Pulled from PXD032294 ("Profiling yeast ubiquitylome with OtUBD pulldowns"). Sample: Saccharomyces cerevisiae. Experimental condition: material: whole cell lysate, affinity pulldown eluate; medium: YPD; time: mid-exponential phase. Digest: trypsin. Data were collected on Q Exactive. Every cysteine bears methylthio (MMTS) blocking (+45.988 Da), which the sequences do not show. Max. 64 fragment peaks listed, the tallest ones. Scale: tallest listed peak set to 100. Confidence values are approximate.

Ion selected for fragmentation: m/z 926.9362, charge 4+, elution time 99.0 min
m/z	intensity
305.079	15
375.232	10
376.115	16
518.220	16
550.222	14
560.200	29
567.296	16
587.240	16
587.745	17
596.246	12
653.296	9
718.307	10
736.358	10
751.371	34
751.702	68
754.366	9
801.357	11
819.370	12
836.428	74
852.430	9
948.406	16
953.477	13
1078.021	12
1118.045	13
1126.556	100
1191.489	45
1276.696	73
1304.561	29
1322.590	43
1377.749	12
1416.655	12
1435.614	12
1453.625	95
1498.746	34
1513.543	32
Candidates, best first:
- EDHPAPATESSSLMPPANTTATPLNSNHPSYNSIR	0.90
Mods: none
Matched intensity: 69%
Bond coverage: 11 of 34
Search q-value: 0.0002
Source protein: Low affinity vacuolar monovalent cation/H(+) antiporter (VNX1, P42839)
Location: 344-378
Observed mass: 3703.716 Da
Residues the ladder does not order: E1-A5, P6-A7, S11-L13, P16-T22, P23-H28, P29-N32, S33-R35
Fragment annotation:
| m/z | ion |
|---|---|
| 375.232 | y_3 |
| 836.428 | y_7 |
| 1498.746 | y_13 |
| 1078.021 | y_20²⁺ |
| 1126.556 | y_21²⁺ |
| 751.371 | y_21³⁺ |
| 550.222 | b_5 |
| 718.307 | b_7 |
| 819.370 | b_8 |
| 948.406 | b_9 |
| 518.220 | b_10²⁺ |
| 1322.590 | b_13 |
| 1453.625 | b_14 |
| 1118.045 | y_21-NH3²⁺ |
| 801.357 | b_8-H2O |
| 1191.489 | b_12-H2O |
| 596.246 | b_12-H2O²⁺ |
| 1304.561 | b_13-H2O |
| 1435.614 | b_14-H2O |
| 751.702 | y_21³⁺ 13C |